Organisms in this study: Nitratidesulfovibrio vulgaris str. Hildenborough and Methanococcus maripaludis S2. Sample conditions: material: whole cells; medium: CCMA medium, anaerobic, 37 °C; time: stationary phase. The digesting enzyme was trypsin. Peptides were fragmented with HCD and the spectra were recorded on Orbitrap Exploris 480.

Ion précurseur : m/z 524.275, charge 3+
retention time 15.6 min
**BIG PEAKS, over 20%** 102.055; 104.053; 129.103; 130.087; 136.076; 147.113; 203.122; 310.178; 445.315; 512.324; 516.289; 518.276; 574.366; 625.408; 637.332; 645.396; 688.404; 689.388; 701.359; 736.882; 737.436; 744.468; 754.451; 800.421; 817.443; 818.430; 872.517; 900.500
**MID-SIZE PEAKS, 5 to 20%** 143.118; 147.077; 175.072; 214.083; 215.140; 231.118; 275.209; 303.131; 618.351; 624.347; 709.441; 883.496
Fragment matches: {"147.113": "y1", "275.209": "y2", "574.366": "y4", "129.103": "y1-H2O", "130.087": "y1-NH3", "817.443": "y6-NH3", "102.055": "a1", "215.140": "a2", "518.276": "precursor-H2O^3", "104.053": "imm(M)"}
Top candidate: ELHKNDMEWLKK, 90%
PTMs: none
Calculated mass: 1569.7973 Da
Intensity explained: 28%
Bonds covered: 3 of 11
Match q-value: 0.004
Protein: Phenylalanine--tRNA ligase alpha subunit (pheS, Q6LX56)
Residues: 484-495
Protein's organism: Methanococcus maripaludis
Measured neutral mass: 1569.803 Da
Residues whose order the peaks leave open: E1-E8, W9-L10